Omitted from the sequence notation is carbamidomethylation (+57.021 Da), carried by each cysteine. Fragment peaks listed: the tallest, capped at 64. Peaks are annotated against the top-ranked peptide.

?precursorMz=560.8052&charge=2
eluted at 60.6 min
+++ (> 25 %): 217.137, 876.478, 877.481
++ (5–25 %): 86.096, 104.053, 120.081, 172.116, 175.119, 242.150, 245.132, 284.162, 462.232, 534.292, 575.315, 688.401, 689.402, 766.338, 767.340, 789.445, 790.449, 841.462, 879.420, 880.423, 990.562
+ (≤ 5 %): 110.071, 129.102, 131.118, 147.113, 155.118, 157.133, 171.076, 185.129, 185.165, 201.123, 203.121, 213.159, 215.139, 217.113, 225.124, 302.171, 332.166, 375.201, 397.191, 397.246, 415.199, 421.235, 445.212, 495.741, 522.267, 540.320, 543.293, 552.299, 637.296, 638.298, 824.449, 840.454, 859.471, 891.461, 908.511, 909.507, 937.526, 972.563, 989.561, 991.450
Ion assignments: {"175.12": "y1 +R", "375.20": "y3 +AE", "462.23": "y4 +S", "575.32": "y5 +L", "688.40": "y6 +L", "789.45": "y7 +T", "876.48": "y8 +S", "989.56": "y9 +L", "245.13": "b2 +ML", "332.17": "b3 +S", "415.20": "b4-H2O", "217.14": "a2", "552.30": "prec-NH3²⁺", "284.16": "internal LST-H2O", "302.17": "internal LST", "86.10": "immonium L/I", "104.05": "immonium M"}
What it could be:
#1 MLSTLLSAER 0.99
Chemical formula: C47H85N13O16S; Share of listed intensity explained: 40%; Bonds covered: 8 of 9; Observed mass: 1119.596 Da

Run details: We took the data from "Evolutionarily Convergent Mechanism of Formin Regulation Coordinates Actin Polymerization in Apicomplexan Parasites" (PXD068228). Sample organism: Toxoplasma gondii ME49. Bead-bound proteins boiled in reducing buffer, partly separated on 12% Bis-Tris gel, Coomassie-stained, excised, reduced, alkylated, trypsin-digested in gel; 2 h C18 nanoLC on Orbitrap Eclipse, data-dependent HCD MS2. Recorded for this sample: strain: ME49; extract: in-gel tryptic digest. The proteins were cleaved with trypsin. The peptides were measured on Orbitrap Eclipse.